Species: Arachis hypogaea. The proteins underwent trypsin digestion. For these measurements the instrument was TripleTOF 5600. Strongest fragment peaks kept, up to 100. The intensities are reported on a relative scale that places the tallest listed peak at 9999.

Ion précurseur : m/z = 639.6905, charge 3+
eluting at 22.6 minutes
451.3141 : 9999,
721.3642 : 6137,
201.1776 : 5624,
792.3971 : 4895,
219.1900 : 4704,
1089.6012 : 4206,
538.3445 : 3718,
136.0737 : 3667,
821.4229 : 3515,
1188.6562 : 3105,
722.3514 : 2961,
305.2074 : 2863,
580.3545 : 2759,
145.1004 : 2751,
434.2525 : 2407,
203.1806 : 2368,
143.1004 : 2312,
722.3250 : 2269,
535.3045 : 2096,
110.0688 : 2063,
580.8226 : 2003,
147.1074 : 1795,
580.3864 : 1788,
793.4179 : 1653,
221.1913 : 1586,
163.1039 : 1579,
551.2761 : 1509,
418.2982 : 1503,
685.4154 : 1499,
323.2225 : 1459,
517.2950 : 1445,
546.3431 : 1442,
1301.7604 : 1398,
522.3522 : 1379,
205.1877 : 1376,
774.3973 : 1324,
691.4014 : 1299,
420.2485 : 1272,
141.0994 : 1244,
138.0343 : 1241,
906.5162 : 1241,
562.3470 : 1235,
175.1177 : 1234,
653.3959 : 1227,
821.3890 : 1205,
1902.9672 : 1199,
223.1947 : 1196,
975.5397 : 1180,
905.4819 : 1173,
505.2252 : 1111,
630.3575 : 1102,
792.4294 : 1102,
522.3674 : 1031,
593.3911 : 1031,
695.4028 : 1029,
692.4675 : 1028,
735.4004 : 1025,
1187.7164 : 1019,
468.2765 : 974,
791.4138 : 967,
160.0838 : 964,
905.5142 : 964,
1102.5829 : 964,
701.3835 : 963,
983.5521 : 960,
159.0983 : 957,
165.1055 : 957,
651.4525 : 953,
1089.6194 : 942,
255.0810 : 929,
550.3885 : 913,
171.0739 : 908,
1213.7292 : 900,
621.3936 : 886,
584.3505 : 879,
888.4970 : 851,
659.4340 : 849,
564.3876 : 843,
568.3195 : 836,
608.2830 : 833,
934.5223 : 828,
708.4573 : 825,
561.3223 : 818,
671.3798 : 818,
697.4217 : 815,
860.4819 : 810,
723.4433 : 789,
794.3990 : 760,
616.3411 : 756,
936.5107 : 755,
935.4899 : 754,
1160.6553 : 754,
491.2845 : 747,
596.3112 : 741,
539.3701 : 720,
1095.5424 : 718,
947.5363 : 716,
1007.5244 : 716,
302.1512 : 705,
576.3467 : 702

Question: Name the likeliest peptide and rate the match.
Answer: (itraq8)-MDGNVLFQQEK(itraq8)
Confidence in the match: 0.99

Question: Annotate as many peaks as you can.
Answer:
  451.31 y1
  551.28 b2
  562.35 y2-H2O
  580.35 y2
  691.40 y3-NH3
  722.35 b4
  793.42 a5
  821.42 b5
  983.55 y5

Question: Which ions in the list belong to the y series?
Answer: y1, y2 and y5.

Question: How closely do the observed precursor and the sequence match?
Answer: By calculation the m/z is 639.6835, which means an error of +10.9 ppm.

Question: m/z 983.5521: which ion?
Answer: The signal at m/z 983.5521 corresponds to y5, namely the last 5 residues (FQQEK), charge 1+.

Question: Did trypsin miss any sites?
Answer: Missed sites: 0.